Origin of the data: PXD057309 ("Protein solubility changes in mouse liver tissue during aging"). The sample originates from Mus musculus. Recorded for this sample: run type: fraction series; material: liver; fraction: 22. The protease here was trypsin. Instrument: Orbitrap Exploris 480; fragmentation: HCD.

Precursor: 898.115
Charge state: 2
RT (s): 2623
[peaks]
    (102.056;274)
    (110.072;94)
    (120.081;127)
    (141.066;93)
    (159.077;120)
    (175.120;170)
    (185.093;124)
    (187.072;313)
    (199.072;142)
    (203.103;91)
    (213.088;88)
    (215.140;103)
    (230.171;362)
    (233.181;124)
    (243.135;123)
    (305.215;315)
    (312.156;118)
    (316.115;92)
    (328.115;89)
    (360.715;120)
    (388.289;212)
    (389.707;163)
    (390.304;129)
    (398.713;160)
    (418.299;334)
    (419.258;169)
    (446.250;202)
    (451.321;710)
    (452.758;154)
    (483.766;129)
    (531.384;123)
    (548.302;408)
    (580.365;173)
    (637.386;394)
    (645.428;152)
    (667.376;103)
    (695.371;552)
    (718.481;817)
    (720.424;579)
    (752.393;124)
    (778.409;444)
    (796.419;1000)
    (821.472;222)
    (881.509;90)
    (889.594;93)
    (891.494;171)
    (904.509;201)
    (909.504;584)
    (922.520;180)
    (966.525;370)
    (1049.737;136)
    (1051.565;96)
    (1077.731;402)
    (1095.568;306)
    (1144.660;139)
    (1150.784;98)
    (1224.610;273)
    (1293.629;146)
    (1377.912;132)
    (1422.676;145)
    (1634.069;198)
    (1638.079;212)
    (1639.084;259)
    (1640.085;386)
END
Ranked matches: {"(tmtpro)-ILNK(tmtpro)PGLK(tmtpro)": "moderate", "(tmtpro)-LLNK(tmtpro)PGLK(tmtpro)": "very low"}
I/L variants: identical fragment masses.
Measured neutral mass: 1794.215 Da
Peak identities (top candidate): {"intact tag": 305.215, "a1": 390.304, "b1": 418.299, "y1": 451.321, "b2": 531.384, "b3": 645.428, "y4": 718.481, "p-NH3^2": 889.594, "a4": 1049.737, "b4": 1077.731, "y5": 1150.784, "y7": 1377.912}